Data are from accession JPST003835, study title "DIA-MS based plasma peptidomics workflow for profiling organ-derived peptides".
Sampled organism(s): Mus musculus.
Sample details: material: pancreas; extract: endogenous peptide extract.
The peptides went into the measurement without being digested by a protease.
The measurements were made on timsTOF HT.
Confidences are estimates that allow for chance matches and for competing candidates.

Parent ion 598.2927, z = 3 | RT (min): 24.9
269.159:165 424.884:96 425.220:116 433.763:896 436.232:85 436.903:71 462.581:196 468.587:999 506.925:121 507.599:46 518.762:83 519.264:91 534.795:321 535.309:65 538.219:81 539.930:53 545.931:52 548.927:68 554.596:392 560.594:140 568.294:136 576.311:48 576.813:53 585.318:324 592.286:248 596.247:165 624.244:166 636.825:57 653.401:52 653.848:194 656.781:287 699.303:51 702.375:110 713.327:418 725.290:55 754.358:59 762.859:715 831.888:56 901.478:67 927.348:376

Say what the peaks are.
y2 (269.16), y6 (653.40), y8++ (433.76), y10++ (534.80), y11++ (585.32), y12++ (653.85), y13++ (702.38), y13+++ (468.59), y14+++ (506.93), b5 (624.24), b6 (725.29), b8 (927.35), b12++ (656.78), b13++ (713.33), b14++ (762.86), y11-H2O++ (576.31), a5 (596.25), precursor-H2O+++ (592.29), y11-H2O++ M+1 (576.81)

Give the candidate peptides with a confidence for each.
[Gln->pyro-Glu]-QYDPHTSDGRTAIVHL
Confidence: confident, 99%